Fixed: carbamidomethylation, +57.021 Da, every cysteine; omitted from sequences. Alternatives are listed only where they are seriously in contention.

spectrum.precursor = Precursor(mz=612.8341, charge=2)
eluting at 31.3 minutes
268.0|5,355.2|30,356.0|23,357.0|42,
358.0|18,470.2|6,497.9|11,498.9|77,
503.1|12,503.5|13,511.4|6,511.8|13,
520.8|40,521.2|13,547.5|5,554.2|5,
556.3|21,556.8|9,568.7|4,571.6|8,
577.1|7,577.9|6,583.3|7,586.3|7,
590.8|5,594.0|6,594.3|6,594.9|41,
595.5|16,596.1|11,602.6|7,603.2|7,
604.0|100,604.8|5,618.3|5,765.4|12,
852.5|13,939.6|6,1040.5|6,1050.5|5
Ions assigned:
503.5 y4+
618.3 y5+ +D
765.4 y6+ +F
852.5 y7+ +S
939.6 y8+ +S
470.2 y8++
1040.5 y9+ +T
520.8 y9++
556.3 y10++ +A
1050.5 b10+
511.8 y9-H2O++
268.0 b3-H2O+
355.2 b4-H2O+
604.0 p-H2O++
Rank 1: LATSSFDKTVR [0.99]
Mods: none
Precursor error: +2.2 ppm
Share of listed intensity explained: 43%
Bond coverage: 8 of 10
Precursor neutral mass: 1223.654 Da
Order not shown by the fragments: K8-V10

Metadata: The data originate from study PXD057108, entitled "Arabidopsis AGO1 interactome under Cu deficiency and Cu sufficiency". The sample originates from Arabidopsis thaliana. The sample: strain: Col-0; material: seedlings; time: 12 days growth; extract: Strep-Tactin affinity purification of TST-AGO1 complexes. Protease: trypsin. Fragmentation was carried out by CID, with Orbitrap Fusion as the instrument. Fragment tolerance: 0.5 m/z.